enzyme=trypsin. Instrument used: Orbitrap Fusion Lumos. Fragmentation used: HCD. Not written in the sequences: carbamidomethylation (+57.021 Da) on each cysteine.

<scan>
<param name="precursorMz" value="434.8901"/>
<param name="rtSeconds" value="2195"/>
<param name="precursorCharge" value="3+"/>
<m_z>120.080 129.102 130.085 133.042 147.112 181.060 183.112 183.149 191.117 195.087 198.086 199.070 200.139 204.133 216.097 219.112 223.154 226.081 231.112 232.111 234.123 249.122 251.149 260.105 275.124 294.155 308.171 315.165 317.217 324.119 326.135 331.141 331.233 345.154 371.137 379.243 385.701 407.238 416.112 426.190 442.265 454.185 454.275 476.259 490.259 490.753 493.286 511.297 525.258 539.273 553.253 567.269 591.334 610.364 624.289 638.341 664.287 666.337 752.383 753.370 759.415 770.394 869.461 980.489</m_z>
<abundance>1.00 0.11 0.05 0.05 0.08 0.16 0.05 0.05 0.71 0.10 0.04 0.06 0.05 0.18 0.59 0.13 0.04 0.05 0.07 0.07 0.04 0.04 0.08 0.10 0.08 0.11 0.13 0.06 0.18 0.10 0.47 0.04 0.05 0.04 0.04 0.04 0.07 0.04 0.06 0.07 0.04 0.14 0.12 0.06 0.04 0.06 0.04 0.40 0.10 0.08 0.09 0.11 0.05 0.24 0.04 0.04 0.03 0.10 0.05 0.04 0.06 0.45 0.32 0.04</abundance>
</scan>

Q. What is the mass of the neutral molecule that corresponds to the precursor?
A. The neutral mass is 1301.648 Da, from (m/z − 1.00728) × 3.

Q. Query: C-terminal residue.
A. The residue is lysine (K).

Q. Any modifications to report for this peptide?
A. The answer is no.

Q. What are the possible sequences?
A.
  AFSQVCVGHLGK	0.99

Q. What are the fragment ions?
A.
147.112 → y1
204.133 → y2
317.217 → y3
454.275 → y4
511.297 → y5
610.364 → y6
770.394 → y7
385.701 → y7^2+
869.461 → y8
219.112 → b2
129.102 → y1-H2O
130.085 → y1-NH3
753.370 → y7-NH3
980.489 → y9-NH3
490.753 → y9-NH3^2+
191.117 → a2
195.087 → int(GH)
198.086 → int(SQ-H2O)
216.097 → int(SQ)
223.154 → int(HL-CO)
232.111 → int(VC-CO)
251.149 → int(HL)
260.105 → int(VC)
294.155 → int(VGH)
308.171 → int(GHL)
315.165 → int(SQV)
407.238 → int(VGHL)
454.185 → int(CVGH)
120.080 → imm. F
133.042 → imm. C(cam)

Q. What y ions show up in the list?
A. y1, y2, y3, y4, y5, y6, y7 and y8.

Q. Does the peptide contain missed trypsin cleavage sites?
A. None were missed.

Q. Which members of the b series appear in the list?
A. b2.